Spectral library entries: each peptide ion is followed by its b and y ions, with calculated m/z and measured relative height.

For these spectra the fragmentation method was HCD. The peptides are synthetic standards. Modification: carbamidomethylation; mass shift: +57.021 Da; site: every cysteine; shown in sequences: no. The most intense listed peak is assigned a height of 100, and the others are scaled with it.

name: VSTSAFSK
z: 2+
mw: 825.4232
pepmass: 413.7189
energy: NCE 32
productMz: [147.113,187.108,234.145,270.145,320.669,381.213,452.250,539.282,640.330,680.325,727.362]
intensity: [15,30,54,5,1,48,27,44,66,1,100]
ion: ["y1","b2","y2","y5^2+","y6^2+","y3","y4","y5","y6","b7","y7"]

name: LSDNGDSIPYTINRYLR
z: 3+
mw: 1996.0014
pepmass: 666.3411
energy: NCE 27
productMz: [175.119,201.123,316.150,430.193,598.333,654.875,698.391,755.904,784.415,841.436,898.950,942.466]
intensity: [14,45,6,7,86,17,57,30,80,61,92,100]
ion: ["y1","b2","b3","b4","y9^2+","y10^2+","y11^2+","y12^2+","y13^2+","y14^2+","y15^2+","y16^2+"]

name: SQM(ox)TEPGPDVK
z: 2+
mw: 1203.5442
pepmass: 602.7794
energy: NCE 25
productMz: [147.113,216.098,246.181,306.671,361.208,363.133,458.261,464.181,495.234,515.282,559.263,593.224,612.335,690.276,741.378,747.298,842.425,844.351,959.378,989.461,1058.446]
intensity: [6,47,12,1,1,13,4,6,15,4,5,21,100,1,10,1,25,1,2,36,2]
ion: ["y1","b2","y2","y6^2+","y3","b3","y4","b4","y9^2+","y5","y10^2+","b5","y6","b6","y7","b7","y8","b8","b9","y9","b10"]

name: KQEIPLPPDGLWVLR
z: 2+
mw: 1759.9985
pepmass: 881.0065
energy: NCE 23
productMz: [175.119,288.203,386.203,499.287,526.798,709.424,743.456,816.959,1018.557,1052.589,1262.726,1504.852]
intensity: [5,3,4,74,2,34,25,23,20,42,100,5]
ion: ["y1","y2","b3","b4","y9^2+","b6","y6","y14^2+","b9","y9","y11","y13"]

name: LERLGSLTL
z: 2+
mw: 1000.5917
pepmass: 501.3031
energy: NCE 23
productMz: [132.102,233.150,243.134,328.690,346.234,385.232,399.235,433.266,435.756,444.761,490.287,512.319,569.341,603.371,656.373,759.472,769.457,870.504,888.515]
intensity: [33,67,5,1,3,8,5,1,66,1,1,4,5,3,13,10,100,60,5]
ion: ["y1","y2","b2","b6^2+","y3","b7^2+","b3","y4","b8^2+","y8^2+","y5","b4","b5","y6","b6","y7","b7","b8","y8"]

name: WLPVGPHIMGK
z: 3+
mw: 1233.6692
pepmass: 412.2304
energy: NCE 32
productMz: [147.113,204.134,293.163,300.171,335.175,341.689,370.200,419.734,448.259,468.260,585.318,682.370,739.392,838.460]
intensity: [14,37,4,13,31,7,28,14,19,38,18,21,100,40]
ion: ["y1","y2","y5^2+","b2","y3","y6^2+","y7^2+","y8^2+","y4","y9^2+","y5","y6","y7","y8"]

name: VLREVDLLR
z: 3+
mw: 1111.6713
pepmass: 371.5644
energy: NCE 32
productMz: [144.605,175.119,185.134,201.147,213.160,249.655,288.203,299.190,356.703,369.261,401.287,450.767,498.303,507.309,516.314,597.372,615.382,712.399,744.425,825.483]
intensity: [1,34,1,1,2,2,23,1,1,5,42,29,26,100,25,2,5,8,8,1]
ion: ["y2^2+","y1","b3^2+","y3^2+","b2","b4^2+","y2","b5^2+","b6^2+","b3","y3","y7^2+","b4","y8^2+","y4","b5","y5","b6","y6","b7"]

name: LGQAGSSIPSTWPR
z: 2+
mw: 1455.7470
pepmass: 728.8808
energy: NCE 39
productMz: [171.113,175.119,272.172,299.171,370.208,427.230,458.251,559.299,646.331,743.383,856.468,943.500,1030.532,1087.553,1158.590,1343.670]
intensity: [14,20,27,34,11,3,10,5,6,100,12,21,15,46,32,3]
ion: ["b2","y1","y2","b3","b4","b5","y3","y4","y5","y6","y7","y8","y9","y10","y11","y13"]

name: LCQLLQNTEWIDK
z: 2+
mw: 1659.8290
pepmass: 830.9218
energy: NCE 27
productMz: [147.113,262.140,274.122,375.224,402.181,515.265,517.251,561.303,573.793,628.349,630.335,690.346,694.364,756.407,774.380,791.393,870.450,905.436,971.498,1033.495,1100.541,1146.579,1259.663,1286.620,1387.722,1399.704,1514.731,1547.752]
intensity: [11,50,69,31,97,68,1,37,2,24,1,14,16,10,20,22,4,57,3,86,4,100,56,6,49,3,1,1]
ion: ["y1","y2","b2","y3","b3","b4","y8^2+","y4","y9^2+","b5","y10^2+","y5","y11^2+","b6","y12^2+","y6","b7","y7","b8","y8","b9","y9","y10","b10","y11","b11","b12","y12"]

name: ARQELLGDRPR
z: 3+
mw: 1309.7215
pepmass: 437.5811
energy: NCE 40
productMz: [175.119,214.640,228.146,243.127,272.172,300.664,356.204,357.206,413.748,428.273,478.270,485.247,520.286,542.299,543.300,598.331,600.321,711.415,713.405,883.463]
intensity: [66,54,13,7,37,6,23,21,18,11,18,100,10,29,8,50,14,4,4,13]
ion: ["y1","y3^2+","b2","b4^2+","y2","y5^2+","b3","y6^2+","y7^2+","y3","y8^2+","b4","b9^2+","y9^2+","y4","b5","y5","b6","y6","b8"]

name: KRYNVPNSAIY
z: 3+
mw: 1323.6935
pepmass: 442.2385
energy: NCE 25
productMz: [182.081,295.165,331.193,379.719,436.741,480.257,515.775,562.310,572.317,661.378,664.330,872.474,959.506,1030.543]
intensity: [98,9,1,1,4,22,100,2,36,11,1,1,1,14]
ion: ["y1","y2","b5^2+","b6^2+","b7^2+","b8^2+","b9^2+","b4","b10^2+","b5","y6","b7","b8","b9"]

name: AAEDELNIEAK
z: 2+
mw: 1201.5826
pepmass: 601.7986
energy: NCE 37
productMz: [143.081,147.113,218.150,272.124,347.193,387.151,460.277,516.194,574.320,629.278,687.404,743.321,816.446,856.405,931.473,1060.516,1131.553]
intensity: [100,31,60,9,58,10,36,3,52,1,40,2,21,1,36,14,2]
ion: ["b2","y1","y2","b3","y3","b4","y4","b5","y5","b6","y6","b7","y7","b8","y8","y9","y10"]

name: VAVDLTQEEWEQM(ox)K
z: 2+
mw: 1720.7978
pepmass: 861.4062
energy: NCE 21
productMz: [147.113,171.113,270.181,294.148,385.208,422.207,498.292,551.249,737.329,776.353,856.441,866.371,985.484,995.414,1123.472,1171.563,1224.520,1337.604,1452.631]
intensity: [22,44,29,29,40,39,35,60,48,76,35,52,29,73,69,25,100,37,31]
ion: ["y1","b2","b3","y2","b4","y3","b5","y4","y5","y12^2+","b8","y6","b9","y7","y8","b10","y9","y10","y11"]